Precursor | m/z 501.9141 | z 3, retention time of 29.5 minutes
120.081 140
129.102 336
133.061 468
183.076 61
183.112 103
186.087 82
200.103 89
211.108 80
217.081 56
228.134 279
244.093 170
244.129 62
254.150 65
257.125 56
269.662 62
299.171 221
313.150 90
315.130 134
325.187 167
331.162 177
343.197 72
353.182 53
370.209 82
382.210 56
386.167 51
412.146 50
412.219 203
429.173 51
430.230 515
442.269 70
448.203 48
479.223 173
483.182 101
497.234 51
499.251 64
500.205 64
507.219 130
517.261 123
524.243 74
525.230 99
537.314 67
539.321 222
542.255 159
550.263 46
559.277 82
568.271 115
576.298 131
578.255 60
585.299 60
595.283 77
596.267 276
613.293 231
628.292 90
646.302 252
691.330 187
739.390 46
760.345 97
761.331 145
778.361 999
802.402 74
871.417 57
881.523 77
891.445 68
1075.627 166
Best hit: LNAAGDAISDKVSEN
Assignment confidence: very high
Modifications: none
Cleavages seen: 10 of 14
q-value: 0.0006
Observed mass: 1502.720 Da
Interpreted peaks: {"y1": 133.061, "NA internal": 186.087, "AAG internal": 200.103, "b2-NH3": 211.108, "SE internal": 217.081, "b2": 228.134, "y2-H2O": 244.093, "DK internal": 244.129, "NAA internal": 257.125, "b3": 299.171, "SDK-H2O internal": 313.150, "AAGD internal": 315.130, "SDK internal": 331.162, "DKV internal": 343.197, "b4-NH3": 353.182, "b4": 370.209, "SDKV internal": 430.230, "y4": 448.203, "b6-H2O": 524.243, "b6-NH3": 525.230, "b6": 542.255, "y5-NH3": 559.277, "y5": 576.298, "a7": 585.299, "b7-H2O": 595.283, "b7-NH3": 596.267, "b7": 613.293, "y6": 691.330, "y7-H2O": 760.345, "y7-NH3": 761.331, "y7": 778.361, "y8": 891.445}

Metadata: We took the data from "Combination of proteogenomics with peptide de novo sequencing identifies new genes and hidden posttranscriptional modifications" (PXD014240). The origin of the sample is Sordaria macrospora. Conditions of this sample: strain: R19027 (wild type); genotype: wild type; genome: PRJNA391581; material: mycelium; time: 7 days; medium: BMM liquid medium; method: trypsin digestion, pH 8. Peptides were generated by digestion with trypsin.